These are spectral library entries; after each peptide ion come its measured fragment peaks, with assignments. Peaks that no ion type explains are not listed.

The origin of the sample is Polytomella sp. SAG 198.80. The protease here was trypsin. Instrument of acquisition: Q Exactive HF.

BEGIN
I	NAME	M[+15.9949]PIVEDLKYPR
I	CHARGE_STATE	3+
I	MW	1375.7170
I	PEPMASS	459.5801
136.076 = 5% [Y immonium], 175.119 = 18% [y1], 272.171 = 21% [y2], 273.655 = 5% [y4-NH3++], 282.171 = 12% [y4++],
294.181 = 5% [b3-CH4SO], 338.710 = 18% [y5++], 344.145 = 5% [internal-VED], 358.179 = 6% [b3], 396.224 = 5% [y6++],
435.234 = 100% [y3], 451.737 = 9% [y7-H2O++], 510.279 = 19% [y8++], 522.291 = 5% [b5-CH4SO], 554.283 = 8% [internal-PIVED],
563.329 = 79% [y4], 586.289 = 9% [b5], 637.316 = 82% [b6-CH4SO], 676.418 = 43% [y5], 1019.546 = 84% [y8]
END
ID confidence: very strong, 99%

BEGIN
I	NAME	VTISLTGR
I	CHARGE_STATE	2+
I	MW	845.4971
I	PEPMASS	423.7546
158.092 = 2% [y1-NH3], 173.128 = 11% [a2], 175.119 = 7% [y1], 183.113 = 4% [b2-H2O], 187.144 = 7% [internal-TI-CO],
201.123 = 8% [b2], 215.139 = 3% [internal-TI], 296.196 = 2% [b3-H2O], 302.172 = 3% [internal-TIS], 316.163 = 4% [y3-NH3],
333.189 = 5% [y3], 446.271 = 11% [y4], 533.304 = 100% [y5], 646.387 = 99% [y6], 747.432 = 50% [y7]
END
ID confidence: very strong, 99%

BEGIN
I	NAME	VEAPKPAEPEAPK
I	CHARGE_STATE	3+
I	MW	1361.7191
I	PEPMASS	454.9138
129.103 = 8% [y1-H2O], 169.097 = 1% [internal-AP], 201.124 = 7% [a2], 226.155 = 9% [y2-H2O], 229.118 = 5% [b2],
244.166 = 5% [y2], 297.194 = 2% [y3-H2O], 298.140 = 5% [internal-EAP], 315.202 = 2% [y3], 419.720 = 3% [y8++],
483.766 = 3% [y9++], 523.284 = 5% [y5-H2O], 532.297 = 3% [y10++], 541.300 = 18% [y5], 595.269 = 9% [internal-PAEPEA],
623.327 = 4% [y12-H2O++], 632.329 = 7% [y12++], 670.348 = 3% [y6], 741.381 = 6% [y7], 820.422 = 12% [y8-H2O],
838.431 = 100% [y8]
END
ID confidence: very strong, 99%

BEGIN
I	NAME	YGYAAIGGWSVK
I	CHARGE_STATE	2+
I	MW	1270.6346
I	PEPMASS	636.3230
129.102 = 16% [y1-H2O], 136.075 = 35% [Y immonium], 147.112 = 10% [y1], 159.091 = 8% [W immonium], 221.091 = 8% [b2],
292.129 = 9% [internal-GYA], 333.212 = 8% [y3], 363.168 = 8% [internal-GYAA], 384.151 = 12% [b3], 519.293 = 8% [y4],
576.309 = 14% [y5], 633.334 = 82% [y6], 746.411 = 68% [y7], 817.449 = 100% [y8], 888.491 = 63% [y9]
END
ID confidence: very strong, 99%